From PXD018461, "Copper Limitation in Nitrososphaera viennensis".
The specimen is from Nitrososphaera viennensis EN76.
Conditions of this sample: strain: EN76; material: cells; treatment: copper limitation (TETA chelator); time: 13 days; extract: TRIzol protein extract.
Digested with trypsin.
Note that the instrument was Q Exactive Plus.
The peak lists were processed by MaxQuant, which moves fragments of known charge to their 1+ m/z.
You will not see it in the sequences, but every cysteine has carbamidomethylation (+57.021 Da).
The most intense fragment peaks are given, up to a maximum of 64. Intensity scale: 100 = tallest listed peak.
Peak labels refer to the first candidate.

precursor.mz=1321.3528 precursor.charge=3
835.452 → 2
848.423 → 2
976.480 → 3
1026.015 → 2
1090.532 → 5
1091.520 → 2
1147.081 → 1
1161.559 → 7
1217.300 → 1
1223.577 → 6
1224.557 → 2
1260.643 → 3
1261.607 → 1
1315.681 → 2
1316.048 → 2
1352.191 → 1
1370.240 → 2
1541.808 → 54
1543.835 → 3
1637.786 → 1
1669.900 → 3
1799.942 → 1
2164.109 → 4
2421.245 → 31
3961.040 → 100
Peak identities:
mz,ion
848.423,y8
976.480,y10 +GA
1090.532,y12 +GG
1161.559,y13 +A
1260.643,y14 +V
1541.808,y17 +PAI
1669.900,y18 +K
835.452,y18^2
1370.240,y28^2
1223.577,b11
1637.786,b15
1026.015,b19^2
2164.109,b20 +L
1147.081,b21^2 +E
2421.245,b22 +K
1091.520,b10-NH3
1315.681,precursor-NH3^3
Proposed sequence: VVDEADRSVHDALMVAKDVLEKPAIVAGGGAPEAYAAAR
Match confidence: 0.90
Other possibilities: -
Formula: C172H281N49O56S
Bond coverage: 11 of 38
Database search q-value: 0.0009
Species: Nitrososphaera viennensis
Precursor neutral mass: 3961.037 Da
Order not fixed by the main ion series: V1-D11, A12-V15, A16-V19, P23-I25, G30-A31, P32-R39